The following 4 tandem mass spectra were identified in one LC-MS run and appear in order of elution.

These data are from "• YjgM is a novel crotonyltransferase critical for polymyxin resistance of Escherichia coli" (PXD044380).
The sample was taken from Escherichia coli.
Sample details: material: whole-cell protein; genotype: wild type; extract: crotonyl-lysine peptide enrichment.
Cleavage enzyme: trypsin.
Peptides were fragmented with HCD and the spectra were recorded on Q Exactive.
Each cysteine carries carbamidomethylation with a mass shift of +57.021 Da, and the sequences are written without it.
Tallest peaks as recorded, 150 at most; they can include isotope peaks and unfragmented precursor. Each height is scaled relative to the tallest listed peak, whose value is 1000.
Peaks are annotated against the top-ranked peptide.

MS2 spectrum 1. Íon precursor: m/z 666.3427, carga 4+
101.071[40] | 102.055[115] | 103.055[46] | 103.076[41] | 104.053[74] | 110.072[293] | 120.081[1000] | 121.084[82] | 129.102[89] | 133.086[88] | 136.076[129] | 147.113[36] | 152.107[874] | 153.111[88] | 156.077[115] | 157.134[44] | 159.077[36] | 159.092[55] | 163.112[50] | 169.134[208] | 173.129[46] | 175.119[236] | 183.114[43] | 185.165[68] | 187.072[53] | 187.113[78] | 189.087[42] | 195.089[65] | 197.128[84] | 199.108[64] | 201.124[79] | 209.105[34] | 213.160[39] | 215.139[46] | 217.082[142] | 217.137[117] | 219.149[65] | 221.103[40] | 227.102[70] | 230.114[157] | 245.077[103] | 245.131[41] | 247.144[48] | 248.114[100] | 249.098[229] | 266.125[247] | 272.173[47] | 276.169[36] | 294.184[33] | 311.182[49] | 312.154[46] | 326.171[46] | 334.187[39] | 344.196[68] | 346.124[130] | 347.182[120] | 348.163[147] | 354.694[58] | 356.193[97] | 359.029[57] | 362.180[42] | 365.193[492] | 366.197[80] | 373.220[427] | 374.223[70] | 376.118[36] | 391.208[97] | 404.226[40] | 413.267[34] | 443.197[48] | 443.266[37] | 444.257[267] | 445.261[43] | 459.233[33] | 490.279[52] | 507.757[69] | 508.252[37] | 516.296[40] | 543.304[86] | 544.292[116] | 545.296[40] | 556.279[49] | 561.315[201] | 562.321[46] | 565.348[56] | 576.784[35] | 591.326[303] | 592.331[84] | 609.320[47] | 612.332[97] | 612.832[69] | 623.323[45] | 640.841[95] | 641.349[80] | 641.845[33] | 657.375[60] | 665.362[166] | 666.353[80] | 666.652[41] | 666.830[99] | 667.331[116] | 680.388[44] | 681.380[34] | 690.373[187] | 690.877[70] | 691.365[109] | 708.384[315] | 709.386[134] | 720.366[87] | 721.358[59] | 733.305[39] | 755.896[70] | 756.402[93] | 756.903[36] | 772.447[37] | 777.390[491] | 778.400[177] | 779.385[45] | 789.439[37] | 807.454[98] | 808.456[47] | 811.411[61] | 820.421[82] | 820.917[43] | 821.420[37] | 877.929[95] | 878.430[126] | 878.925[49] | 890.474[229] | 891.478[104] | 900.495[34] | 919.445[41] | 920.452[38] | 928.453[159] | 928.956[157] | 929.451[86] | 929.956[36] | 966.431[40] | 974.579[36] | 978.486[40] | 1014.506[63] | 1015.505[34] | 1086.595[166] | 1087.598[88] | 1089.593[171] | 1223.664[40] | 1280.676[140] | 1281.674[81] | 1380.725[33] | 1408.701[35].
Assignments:
175.119 y1+ +R
276.169 y2+ +T
373.220 y3+ +P
187.113 y3++
444.257 y4+ +A
591.326 y5+ +F
720.366 y6+ +E
777.390 y7+ +G
890.474 y8+ +L
1086.595 y9+ +K[Crotonyl]
1223.664 y10+ +H
612.332 y10++
1280.676 y11+ +G
640.841 y11++
690.373 y12++ +V
755.896 y13++ +M
820.421 y14++ +E
877.929 y15++ +D
928.453 y16++ +T
266.125 b2+ +QH
365.193 b3+ +V
561.315 b5+ +PV
708.384 b6+ +F
354.694 b6++
807.454 b7+ +V
404.226 b7++
576.784 b10++ +TDE
356.193 y3-NH3+
811.411 y14-H2O++
919.445 y16-H2O++
248.114 b2-H2O+
249.098 b2-NH3+
347.182 b3-H2O+
348.163 b3-NH3+
543.304 b5-H2O+
544.292 b5-NH3+
789.439 b7-H2O+
878.430 b15-NH3++
101.071 a1+
680.388 a6+
159.077 int. GE-CO
169.134 int. VP-CO
173.129 int. VT-CO
183.114 int. VT-H2O
187.072 int. GE
189.087 int. TD-CO
195.089 int. GH
197.128 int. VP
199.108 int. PT
201.124 int. VT
217.082 int. TD
219.149 int. VF-CO
245.077 int. DE
247.144 int. VF
334.187 int. HK[Crotonyl]
344.196 int. PVF
346.124 int. TDE
376.118 int. DEM
391.208 int. GHK[Crotonyl]
443.266 int. VPVF
490.279 int. VGHK[Crotonyl]
102.055 immonium E
104.053 immonium M
110.072 immonium H
120.081 immonium F
121.084 immonium F isotope
366.197 b3+ isotope
374.223 y3+ isotope
445.261 y4+ isotope
545.296 b5-NH3+ isotope
562.321 b5+ isotope
592.331 y5+ isotope
612.832 y10++ isotope
690.877 y12++ isotope
709.386 b6+ isotope
756.402 y13++ isotope
756.903 y13++ 2nd isotope
778.400 y7+ isotope
808.456 b7+ isotope
820.917 y14++ isotope
821.420 y14++ 2nd isotope
878.925 b15-NH3++ isotope
891.478 y8+ isotope
928.956 y16++ isotope
929.451 y16++ 2nd isotope
929.956 y16++ 3rd isotope
1087.598 y9+ isotope
1281.674 y11+ isotope
Call: QHVPVFVTDEMVGHK[Crotonyl]LGEFAPTR
Certainty: 99%
Other contenders: none close
Molecular formula: C121H184N32O34S | Share of listed intensity explained: 70%

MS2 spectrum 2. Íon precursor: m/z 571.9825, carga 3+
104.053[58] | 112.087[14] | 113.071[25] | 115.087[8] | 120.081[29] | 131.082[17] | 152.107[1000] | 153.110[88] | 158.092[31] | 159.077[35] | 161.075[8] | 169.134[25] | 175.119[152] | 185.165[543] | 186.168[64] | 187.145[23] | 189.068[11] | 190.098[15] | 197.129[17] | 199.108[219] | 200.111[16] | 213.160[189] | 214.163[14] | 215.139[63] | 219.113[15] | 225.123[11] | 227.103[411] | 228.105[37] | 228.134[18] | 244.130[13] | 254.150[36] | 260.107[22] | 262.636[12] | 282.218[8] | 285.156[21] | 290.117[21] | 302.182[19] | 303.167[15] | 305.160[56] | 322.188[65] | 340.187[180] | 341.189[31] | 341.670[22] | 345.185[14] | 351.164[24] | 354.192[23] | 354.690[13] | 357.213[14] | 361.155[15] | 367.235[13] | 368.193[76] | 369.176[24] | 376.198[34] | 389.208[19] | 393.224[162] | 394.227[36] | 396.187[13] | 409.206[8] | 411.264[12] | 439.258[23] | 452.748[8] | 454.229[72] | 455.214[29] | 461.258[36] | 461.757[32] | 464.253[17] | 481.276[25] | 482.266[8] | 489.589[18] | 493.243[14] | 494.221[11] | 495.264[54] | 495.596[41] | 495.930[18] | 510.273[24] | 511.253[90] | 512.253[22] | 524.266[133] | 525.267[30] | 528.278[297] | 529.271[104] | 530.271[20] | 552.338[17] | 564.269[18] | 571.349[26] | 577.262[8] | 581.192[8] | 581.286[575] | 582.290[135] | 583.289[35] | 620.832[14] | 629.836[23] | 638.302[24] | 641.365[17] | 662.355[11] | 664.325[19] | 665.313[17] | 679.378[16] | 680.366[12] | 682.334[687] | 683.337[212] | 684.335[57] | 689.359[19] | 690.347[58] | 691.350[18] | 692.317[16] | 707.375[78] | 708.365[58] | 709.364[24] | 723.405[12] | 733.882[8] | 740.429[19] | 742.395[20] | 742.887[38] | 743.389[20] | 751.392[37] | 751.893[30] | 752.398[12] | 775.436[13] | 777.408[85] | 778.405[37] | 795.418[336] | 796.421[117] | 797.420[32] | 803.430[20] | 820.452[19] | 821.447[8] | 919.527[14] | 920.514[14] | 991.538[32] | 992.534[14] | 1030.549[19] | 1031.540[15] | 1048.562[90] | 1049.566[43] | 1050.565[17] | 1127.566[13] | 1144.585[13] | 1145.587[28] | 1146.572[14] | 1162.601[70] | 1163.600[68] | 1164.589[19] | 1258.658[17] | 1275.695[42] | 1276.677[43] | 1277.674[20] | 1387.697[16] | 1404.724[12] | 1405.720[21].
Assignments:
175.119 y1+ +R
322.188 y2+ +F
393.224 y3+ +A
524.266 y4+ +M
262.636 y4++
581.286 y5+ +G
682.334 y6+ +T
341.670 y6++
795.418 y7+ +L
991.538 y8+ +K[Crotonyl]
1048.562 y9+ +G
1162.601 y10+ +N
1275.695 y11+ +L
1404.724 y12+ +E
751.392 y13++ +P
213.160 b2+ +VL
439.258 b4+ +PE
552.338 b5+ +L
723.405 b7+ +NG
919.527 b8+ +K[Crotonyl]
158.092 y1-NH3+
305.160 y2-NH3+
376.198 y3-NH3+
664.325 y6-H2O+
665.313 y6-NH3+
777.408 y7-H2O+
389.208 y7-H2O++
1030.549 y9-H2O+
1144.585 y10-H2O+
1145.587 y10-NH3+
1258.658 y11-NH3+
629.836 y11-NH3++
1387.697 y12-NH3+
742.395 y13-H2O++
742.887 y13-NH3++
185.165 a2+
282.218 a3+
411.264 a4+
131.082 int. TG-CO
159.077 int. TG
161.075 int. GM-CO
187.145 int. LT-CO
189.068 int. GM
197.129 int. LT-H2O
199.108 int. PE-CO
215.139 int. LT
219.113 int. AF
227.103 int. PE
228.134 int. LN
254.150 int. GK[Crotonyl]
260.107 int. GMA
285.156 int. LNG
290.117 int. TGM
340.187 int. LPE
361.155 int. TGMA
367.235 int. GK[Crotonyl]L
368.193 int. NGK[Crotonyl]
454.229 int. PELN
481.276 int. LNGK[Crotonyl]
511.253 int. PELNG
707.375 int. PELNGK[Crotonyl]
104.053 immonium M
112.087 immonium R-NH3
120.081 immonium F
186.168 a2+ isotope
200.111 int. PE-CO isotope
214.163 b2+ isotope
228.105 int. PE isotope
341.189 int. LPE isotope
394.227 y3+ isotope
512.253 int. PELNG isotope
525.267 y4+ isotope
582.290 y5+ isotope
583.289 y5+ 2nd isotope
683.337 y6+ isotope
684.335 y6+ 2nd isotope
743.389 y13-NH3++ isotope
751.893 y13++ isotope
752.398 y13++ 2nd isotope
778.405 y7-H2O+ isotope
796.421 y7+ isotope
797.420 y7+ 2nd isotope
992.534 y8+ isotope
1049.566 y9+ isotope
1050.565 y9+ 2nd isotope
1163.600 y10+ isotope
1405.720 y12+ isotope
Call: VLPELNGK[Crotonyl]LTGMAFR
Certainty: 99%
Other contenders: none close
Molecular formula: C78H128N20O21S | Share of listed intensity explained: 71%

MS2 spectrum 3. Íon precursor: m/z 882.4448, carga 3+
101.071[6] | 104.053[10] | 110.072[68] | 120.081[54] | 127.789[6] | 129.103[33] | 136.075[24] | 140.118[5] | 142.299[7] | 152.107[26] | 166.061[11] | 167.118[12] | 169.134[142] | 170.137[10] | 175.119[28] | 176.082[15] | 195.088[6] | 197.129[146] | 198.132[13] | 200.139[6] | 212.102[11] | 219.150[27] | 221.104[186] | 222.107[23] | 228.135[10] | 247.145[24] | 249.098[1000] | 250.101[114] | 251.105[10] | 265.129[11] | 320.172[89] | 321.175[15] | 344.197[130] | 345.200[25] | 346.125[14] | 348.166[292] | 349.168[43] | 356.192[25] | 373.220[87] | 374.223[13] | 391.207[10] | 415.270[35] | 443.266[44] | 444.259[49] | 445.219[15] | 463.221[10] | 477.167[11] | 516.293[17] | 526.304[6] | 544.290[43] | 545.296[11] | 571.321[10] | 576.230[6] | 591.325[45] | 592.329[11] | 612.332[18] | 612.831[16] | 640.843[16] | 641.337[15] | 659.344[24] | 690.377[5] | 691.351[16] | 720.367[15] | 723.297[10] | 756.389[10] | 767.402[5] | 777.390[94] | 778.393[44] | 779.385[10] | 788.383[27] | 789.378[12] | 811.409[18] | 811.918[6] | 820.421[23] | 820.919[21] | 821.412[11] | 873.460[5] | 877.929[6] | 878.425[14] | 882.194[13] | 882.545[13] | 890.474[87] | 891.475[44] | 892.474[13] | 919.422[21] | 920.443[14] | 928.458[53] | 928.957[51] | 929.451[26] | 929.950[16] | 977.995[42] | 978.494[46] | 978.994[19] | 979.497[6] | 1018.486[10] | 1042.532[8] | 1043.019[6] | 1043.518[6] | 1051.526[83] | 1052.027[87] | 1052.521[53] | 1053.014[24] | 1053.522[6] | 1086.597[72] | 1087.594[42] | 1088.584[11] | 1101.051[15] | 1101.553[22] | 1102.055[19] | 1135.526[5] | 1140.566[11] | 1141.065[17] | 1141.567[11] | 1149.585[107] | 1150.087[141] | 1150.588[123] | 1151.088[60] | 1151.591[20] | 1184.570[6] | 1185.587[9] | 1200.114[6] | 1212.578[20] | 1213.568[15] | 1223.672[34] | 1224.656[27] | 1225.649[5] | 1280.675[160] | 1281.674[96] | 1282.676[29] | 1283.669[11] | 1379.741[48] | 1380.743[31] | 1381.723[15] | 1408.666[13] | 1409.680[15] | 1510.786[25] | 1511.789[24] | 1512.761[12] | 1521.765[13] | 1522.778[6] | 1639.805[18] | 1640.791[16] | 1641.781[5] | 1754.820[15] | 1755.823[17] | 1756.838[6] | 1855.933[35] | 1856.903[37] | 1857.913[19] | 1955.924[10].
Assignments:
175.119 y1+ +R
373.220 y3+ +PT
444.259 y4+ +A
591.325 y5+ +F
720.367 y6+ +E
777.390 y7+ +G
890.474 y8+ +L
1086.597 y9+ +K[Crotonyl]
612.332 y10++ +H
1280.675 y11+ +G
640.843 y11++
1379.741 y12+ +V
690.377 y12++
1510.786 y13+ +M
820.421 y14++ +E
877.929 y15++ +D
928.458 y16++ +T
977.995 y17++ +V
1051.526 y18++ +F
1101.051 y19++ +V
1149.585 y20++ +P
249.098 b2+ +[Gln->pyro-Glu]-QH
348.166 b3+ +V
445.219 b4+ +P
544.290 b5+ +V
691.351 b6+ +F
878.425 b15++
1185.587 b21++
356.192 y3-NH3+
811.409 y14-H2O++
1042.532 y18-H2O++
1043.019 y18-NH3++
1140.566 y20-H2O++
1141.065 y20-NH3++
873.460 b8-H2O+
221.104 a2+
320.172 a3+
516.293 a5+
169.134 int. VP-CO
195.088 int. GH
197.129 int. VP
219.150 int. VF-CO
247.145 int. VF
344.197 int. PVF
346.125 int. TDE
391.207 int. GHK[Crotonyl]
443.266 int. VPVF
463.221 int. FVTD
477.167 int. TDEM
659.344 int. PVFVTD
101.071 immonium Q
104.053 immonium M
110.072 immonium H
120.081 immonium F
170.137 int. VP-CO isotope
198.132 int. VP isotope
222.107 a2+ isotope
250.101 b2+ isotope
251.105 b2+ 2nd isotope
321.175 a3+ isotope
345.200 int. PVF isotope
349.168 b3+ isotope
374.223 y3+ isotope
545.296 b5+ isotope
592.329 y5+ isotope
612.831 y10++ isotope
778.393 y7+ isotope
811.918 y14-H2O++ isotope
820.919 y14++ isotope
891.475 y8+ isotope
892.474 y8+ 2nd isotope
928.957 y16++ isotope
929.451 y16++ 2nd isotope
929.950 y16++ 3rd isotope
978.494 y17++ isotope
978.994 y17++ 2nd isotope
979.497 y17++ 3rd isotope
1043.518 y18-NH3++ isotope
1052.027 y18++ isotope
1052.521 y18++ 2nd isotope
1053.014 y18++ 3rd isotope
1087.594 y9+ isotope
1101.553 y19++ isotope
1102.055 y19++ 2nd isotope
1141.567 y20-NH3++ isotope
1150.087 y20++ isotope
1150.588 y20++ 2nd isotope
1151.088 y20++ 3rd isotope
1281.674 y11+ isotope
1282.676 y11+ 2nd isotope
1283.669 y11+ 3rd isotope
1380.743 y12+ isotope
1511.789 y13+ isotope
Call: [Gln->pyro-Glu]-QHVPVFVTDEMVGHK[Crotonyl]LGEFAPTR
Certainty: 99%
Other contenders: none close
Molecular formula: C121H181N31O34S | Share of listed intensity explained: 86%

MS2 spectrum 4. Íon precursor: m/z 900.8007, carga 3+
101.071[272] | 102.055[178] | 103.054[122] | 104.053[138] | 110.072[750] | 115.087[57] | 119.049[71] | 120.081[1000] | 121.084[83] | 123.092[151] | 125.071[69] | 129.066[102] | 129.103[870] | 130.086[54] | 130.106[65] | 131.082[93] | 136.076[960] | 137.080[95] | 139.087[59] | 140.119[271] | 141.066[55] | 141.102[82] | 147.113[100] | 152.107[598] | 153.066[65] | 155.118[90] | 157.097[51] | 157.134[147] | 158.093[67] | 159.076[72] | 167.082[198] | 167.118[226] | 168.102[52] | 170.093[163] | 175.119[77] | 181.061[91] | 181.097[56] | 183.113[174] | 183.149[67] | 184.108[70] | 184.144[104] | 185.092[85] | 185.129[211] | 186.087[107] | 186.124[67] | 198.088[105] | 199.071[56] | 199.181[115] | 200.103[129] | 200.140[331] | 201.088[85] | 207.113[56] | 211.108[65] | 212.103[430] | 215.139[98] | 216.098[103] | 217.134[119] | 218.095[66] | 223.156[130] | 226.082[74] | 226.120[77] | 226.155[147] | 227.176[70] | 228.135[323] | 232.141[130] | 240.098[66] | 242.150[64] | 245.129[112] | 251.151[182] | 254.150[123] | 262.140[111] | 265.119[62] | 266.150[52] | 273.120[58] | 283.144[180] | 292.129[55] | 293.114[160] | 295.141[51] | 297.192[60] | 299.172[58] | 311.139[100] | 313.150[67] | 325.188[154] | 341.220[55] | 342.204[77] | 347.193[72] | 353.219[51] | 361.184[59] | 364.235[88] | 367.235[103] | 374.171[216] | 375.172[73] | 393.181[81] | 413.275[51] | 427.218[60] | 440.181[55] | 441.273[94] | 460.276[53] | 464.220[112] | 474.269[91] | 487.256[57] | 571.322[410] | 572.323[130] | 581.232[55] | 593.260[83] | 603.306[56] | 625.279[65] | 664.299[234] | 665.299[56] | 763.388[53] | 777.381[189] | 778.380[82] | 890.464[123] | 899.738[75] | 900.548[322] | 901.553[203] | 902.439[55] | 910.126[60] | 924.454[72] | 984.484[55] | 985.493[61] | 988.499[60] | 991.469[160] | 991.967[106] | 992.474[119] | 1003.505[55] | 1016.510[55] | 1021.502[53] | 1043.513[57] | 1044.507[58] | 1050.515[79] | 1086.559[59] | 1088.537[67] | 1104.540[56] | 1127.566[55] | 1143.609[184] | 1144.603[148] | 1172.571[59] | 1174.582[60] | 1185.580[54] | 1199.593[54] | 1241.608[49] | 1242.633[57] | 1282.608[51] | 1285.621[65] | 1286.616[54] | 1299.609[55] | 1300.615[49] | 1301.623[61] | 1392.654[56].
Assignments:
147.113 y1+ +K
262.140 y2+ +D
393.181 y3+ +M
464.220 y4+ +A
593.260 y5+ +E
664.299 y6+ +A
777.381 y7+ +I
890.464 y8+ +L
1143.609 y10+ +GK[Crotonyl]
185.129 b2+ +AI
129.103 y1-H2O+
130.086 y1-NH3+
375.172 y3-H2O+
1021.502 y19-H2O++
167.118 b2-H2O+
157.134 a2+
101.071 immonium Q
102.055 immonium E
104.053 immonium M
130.106 y1-H2O+ isotope
665.299 y6+ isotope
778.380 y7+ isotope
1144.603 y10+ isotope
Call: AIAQVGTISANSDETVGK[Crotonyl]LIAEAMDK
Certainty: 90%
Other contenders: none close
Molecular formula: C115H194N30O42S | Share of listed intensity explained: 20%